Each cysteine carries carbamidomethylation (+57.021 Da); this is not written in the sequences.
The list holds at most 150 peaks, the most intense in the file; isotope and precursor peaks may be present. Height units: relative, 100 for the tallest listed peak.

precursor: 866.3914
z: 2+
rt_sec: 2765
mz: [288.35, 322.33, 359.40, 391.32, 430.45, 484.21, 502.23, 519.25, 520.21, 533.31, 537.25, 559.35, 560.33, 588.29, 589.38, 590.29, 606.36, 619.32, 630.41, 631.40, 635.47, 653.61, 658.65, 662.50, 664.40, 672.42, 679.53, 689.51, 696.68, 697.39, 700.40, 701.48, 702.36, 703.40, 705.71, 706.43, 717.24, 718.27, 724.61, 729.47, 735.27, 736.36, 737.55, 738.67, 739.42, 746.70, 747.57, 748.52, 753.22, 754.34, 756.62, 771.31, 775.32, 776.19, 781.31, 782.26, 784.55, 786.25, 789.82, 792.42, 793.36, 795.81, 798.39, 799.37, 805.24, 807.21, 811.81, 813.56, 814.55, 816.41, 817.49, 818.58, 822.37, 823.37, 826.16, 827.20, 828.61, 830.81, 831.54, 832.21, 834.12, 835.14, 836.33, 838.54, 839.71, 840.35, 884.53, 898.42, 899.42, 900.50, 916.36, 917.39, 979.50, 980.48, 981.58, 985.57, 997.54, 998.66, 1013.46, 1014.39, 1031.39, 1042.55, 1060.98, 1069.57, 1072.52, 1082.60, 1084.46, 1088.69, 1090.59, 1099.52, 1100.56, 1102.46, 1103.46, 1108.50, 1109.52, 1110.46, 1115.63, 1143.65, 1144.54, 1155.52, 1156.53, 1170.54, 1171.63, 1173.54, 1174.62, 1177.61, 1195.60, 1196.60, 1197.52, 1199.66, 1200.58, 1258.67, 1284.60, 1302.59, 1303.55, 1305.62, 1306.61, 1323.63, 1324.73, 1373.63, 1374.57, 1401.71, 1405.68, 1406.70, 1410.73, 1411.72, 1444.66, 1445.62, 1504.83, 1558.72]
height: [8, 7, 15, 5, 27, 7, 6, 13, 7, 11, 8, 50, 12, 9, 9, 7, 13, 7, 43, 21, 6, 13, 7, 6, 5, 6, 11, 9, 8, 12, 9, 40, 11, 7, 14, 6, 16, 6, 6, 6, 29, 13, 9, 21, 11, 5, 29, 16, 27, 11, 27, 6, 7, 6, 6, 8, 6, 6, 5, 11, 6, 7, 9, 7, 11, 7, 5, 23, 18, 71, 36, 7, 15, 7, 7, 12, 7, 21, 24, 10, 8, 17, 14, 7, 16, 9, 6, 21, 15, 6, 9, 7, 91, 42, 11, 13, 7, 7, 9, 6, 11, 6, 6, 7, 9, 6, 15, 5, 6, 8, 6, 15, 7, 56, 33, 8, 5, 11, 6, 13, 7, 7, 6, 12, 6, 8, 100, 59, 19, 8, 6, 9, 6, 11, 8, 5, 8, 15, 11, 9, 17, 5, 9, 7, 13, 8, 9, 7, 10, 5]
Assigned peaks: 288.35: y2 +LR | 359.40: y3 +A | 430.45: y4 +A | 559.35: y5 +E | 630.41: y6 +A | 701.48: y7 +A | 816.41: y8 +D | 979.50: y9 +Y | 1108.50: y10 +E | 1195.60: y11 +S | 1323.63: y12 +Q | 1410.73: y13 +S | 756.62: y14++ +T | 537.25: b5 | 753.22: b7 +SE | 916.36: b8 +Y | 1031.39: b9 +D | 1102.46: b10 +A | 1173.54: b11 +A | 1302.59: b12 +E | 1373.63: b13 +A | 1444.66: b14 +A | 798.39: y8-H2O | 1090.59: y10-H2O | 1177.61: y11-H2O | 1305.62: y12-H2O | 1306.61: y12-NH3 | 391.32: b4-H2O | 519.25: b5-H2O | 606.36: b6-H2O | 735.27: b7-H2O | 898.42: b8-H2O | 1013.46: b9-H2O | 1084.46: b10-H2O | 1155.52: b11-H2O | 1284.60: b12-H2O | 560.33: y5 iso1 | 631.40: y6 iso1 | 702.36: y7 iso1 | 754.34: b7 iso1 | 817.49: y8 iso1 | 899.42: b8-H2O iso1 | 980.48: y9 iso1 | 1103.46: b10 iso1 | 1109.52: y10 iso1 | 1174.62: b11 iso1 | 1196.60: y11 iso1 | 1303.55: b12 iso1 | 1324.73: y12 iso1 | 1411.72: y13 iso1 | 1445.62: b14 iso1
Peptide: GYTSQSEYDAAEAALR
Reliability: high
Next best: none close
Precursor error: -3.8 ppm; Explained intensity: 55%; Backbone bonds with an ion: 13 of 15; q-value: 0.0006; Precursor neutral mass: 1730.768 Da

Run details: Sample organism: Pseudomonas putida KT2440. Experimental condition: strain: KT2440; material: PHA granules; medium: M63 nitrogen-limited minimal medium with 15 mM sodium octanoate; time: 24 hours; extract: sucrose gradient granule isolation. For digestion, trypsin was used. Mass spectrometer: LTQ Orbitrap Velos. Fragmentation method: CID. Expect fragment mass errors of up to 0.5 m/z.